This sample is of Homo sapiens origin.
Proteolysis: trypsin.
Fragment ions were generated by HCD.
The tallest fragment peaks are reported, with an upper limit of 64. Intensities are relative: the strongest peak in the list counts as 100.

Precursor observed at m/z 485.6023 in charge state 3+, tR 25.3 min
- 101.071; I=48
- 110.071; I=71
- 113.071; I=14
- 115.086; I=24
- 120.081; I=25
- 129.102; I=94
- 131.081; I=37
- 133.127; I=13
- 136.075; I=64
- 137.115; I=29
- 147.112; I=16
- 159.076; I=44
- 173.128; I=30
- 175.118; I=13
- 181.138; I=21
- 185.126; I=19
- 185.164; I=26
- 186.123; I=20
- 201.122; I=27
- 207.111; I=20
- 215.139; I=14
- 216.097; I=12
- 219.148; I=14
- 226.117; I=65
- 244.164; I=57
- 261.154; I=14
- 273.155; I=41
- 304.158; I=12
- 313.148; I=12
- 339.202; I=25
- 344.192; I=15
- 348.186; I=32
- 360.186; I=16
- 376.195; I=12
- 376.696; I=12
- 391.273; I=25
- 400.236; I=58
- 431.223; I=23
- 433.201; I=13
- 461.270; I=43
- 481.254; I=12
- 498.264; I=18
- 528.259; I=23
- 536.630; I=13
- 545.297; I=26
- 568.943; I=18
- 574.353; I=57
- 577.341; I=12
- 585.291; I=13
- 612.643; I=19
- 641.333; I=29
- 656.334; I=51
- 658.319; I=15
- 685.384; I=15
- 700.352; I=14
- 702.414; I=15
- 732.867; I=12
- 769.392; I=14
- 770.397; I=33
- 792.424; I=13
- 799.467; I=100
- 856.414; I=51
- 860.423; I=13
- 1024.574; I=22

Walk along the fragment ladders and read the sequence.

From precursor m/z 485.6023 and charge 3+, the neutral mass comes to 1453.785 Da.

The y series is read from the C-terminus and starts from water plus a proton (19.018):
y1 147.112: +128.094 = K
y2 261.154: +114.042 = N
y3 348.186: +87.032 = S
y4 461.270: +113.084 = L/I
y5 574.353: +113.083 = L/I
y6 702.414: +128.061 = Q
y7 799.467: +97.053 = P
y9 1024.574: +225.107 = a gap, perhaps P + Q
From the last y ion up to MH+: 430.22 = a gap, not read here

b fragments, read from the N-terminus, starting with one proton (1.007):
b2 159.076: +158.069 = a gap, perhaps A + S, or G + T
b3 216.097: +57.021 = G
b4 344.192: +128.095 = K
b5 431.223: +87.031 = S
b7 656.334: +225.111 = a gap, perhaps P + Q

Sequence with mass gaps: <gap 158.069>GKS<gap 225.111>PQLLSNK. Read L as L or I.

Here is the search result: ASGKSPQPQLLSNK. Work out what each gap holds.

Gap 158.069 -> AS (158.069)
Gap 225.111 -> PQ (225.111)
The whole peptide comes to 1453.789 Da, against 1453.785 measured.

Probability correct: 0.99
Identified fragments: [(101.071, "imm Q"), (129.102, "y(1)-H2O"), (131.081, "y(2)²⁺"), (147.112, "y(1)"), (159.076, "b(2)"), (207.111, "b(5)-H2O²⁺"), (216.097, "b(3)"), (261.154, "y(2)"), (273.155, "int. SGK"), (313.148, "int. SPQ"), (339.202, "int. PQL"), (344.192, "b(4)"), (348.186, "y(3)"), (360.186, "int. SGKS"), (400.236, "y(7)²⁺"), (431.223, "b(5)"), (461.270, "y(4)"), (574.353, "y(5)"), (656.334, "b(7)"), (685.384, "y(6)-NH3"), (702.414, "y(6)"), (799.467, "y(7)"), (1024.574, "y(9)")]